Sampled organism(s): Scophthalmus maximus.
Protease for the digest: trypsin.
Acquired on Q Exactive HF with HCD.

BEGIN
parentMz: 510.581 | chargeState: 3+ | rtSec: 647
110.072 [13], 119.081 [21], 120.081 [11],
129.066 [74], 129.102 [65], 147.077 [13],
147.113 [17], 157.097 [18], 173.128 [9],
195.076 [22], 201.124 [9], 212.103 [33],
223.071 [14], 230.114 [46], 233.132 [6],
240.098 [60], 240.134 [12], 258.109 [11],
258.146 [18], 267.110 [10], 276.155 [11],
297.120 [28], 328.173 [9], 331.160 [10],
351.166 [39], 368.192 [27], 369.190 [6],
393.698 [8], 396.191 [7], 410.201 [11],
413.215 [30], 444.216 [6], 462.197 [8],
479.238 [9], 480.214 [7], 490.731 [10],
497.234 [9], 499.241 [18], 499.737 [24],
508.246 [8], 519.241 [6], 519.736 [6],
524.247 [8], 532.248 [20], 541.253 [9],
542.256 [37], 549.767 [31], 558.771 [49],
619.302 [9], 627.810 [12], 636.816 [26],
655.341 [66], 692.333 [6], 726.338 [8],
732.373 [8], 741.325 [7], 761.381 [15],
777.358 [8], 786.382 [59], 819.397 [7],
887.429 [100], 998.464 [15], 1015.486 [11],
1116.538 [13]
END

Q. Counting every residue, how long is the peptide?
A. The peptide has 13 residues.

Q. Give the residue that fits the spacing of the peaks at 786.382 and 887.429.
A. Delta = 101.047; match: threonine (T) (residue mass 101.048).

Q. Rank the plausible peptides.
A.
- EQGVTQTMIEHEK 0.99

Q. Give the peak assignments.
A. y1 147.113, y2 276.155, y3 413.215, y4 542.256, y5 655.341, y5^2 328.173, y6 786.382, y6^2 393.698, y7 887.429, y7^2 444.216, y8 1015.486, y8^2 508.246, y9 1116.538, y9^2 558.771, y11^2 636.816, b2 258.109, y1-H2O 129.102, y2-H2O 258.146, y4-H2O 524.247, y8-NH3 998.464, y8-H2O^2 499.241, y8-NH3^2 499.737, y9-H2O^2 549.767, y11-H2O^2 627.810, y12-NH3^2 692.333, b2-H2O 240.098, b3-H2O 297.120, b4-H2O 396.191, b5-H2O 497.234, b7-H2O 726.338, a2 230.114, internal GV 157.097, internal VT-CO 173.128, internal VT 201.124, internal EH 267.110, internal TQT 331.160, immonium H 110.072

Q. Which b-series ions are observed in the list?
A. b2.

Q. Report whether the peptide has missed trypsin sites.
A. Zero missed sites.

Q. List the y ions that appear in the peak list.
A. y1, y2, y3, y4, y5, y6, y7, y8, y9 and y11.

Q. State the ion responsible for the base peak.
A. m/z 887.429 is due to y7, that is, the last 7 residues (TMIEHEK), charge 1+.